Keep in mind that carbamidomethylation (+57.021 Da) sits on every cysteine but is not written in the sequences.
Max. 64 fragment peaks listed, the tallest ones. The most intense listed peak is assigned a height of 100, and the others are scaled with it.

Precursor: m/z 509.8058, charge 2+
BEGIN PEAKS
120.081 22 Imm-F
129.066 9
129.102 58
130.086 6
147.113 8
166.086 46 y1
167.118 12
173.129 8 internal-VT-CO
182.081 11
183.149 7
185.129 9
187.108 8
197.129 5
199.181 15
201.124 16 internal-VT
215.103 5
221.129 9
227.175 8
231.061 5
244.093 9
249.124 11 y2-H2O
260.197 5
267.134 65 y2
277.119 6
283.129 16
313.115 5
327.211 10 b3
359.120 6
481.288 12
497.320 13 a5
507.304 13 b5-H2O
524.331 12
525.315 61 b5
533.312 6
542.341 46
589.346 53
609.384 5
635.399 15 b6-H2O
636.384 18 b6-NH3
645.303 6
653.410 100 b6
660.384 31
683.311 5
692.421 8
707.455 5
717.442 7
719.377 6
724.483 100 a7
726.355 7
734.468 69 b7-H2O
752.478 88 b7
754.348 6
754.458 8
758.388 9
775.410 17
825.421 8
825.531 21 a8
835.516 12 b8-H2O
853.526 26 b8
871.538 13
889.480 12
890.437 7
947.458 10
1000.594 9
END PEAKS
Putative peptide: RLGPTKVTF
Confidence in the match: 99%
Alternative assignments: none found
Calculated monoisotopic mass: 1017.5971 Da
Backbone bonds with an ion: 5 of 8
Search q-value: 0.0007

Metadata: The material is from Caenorhabditis elegans. Cleavage enzyme: chymotrypsin.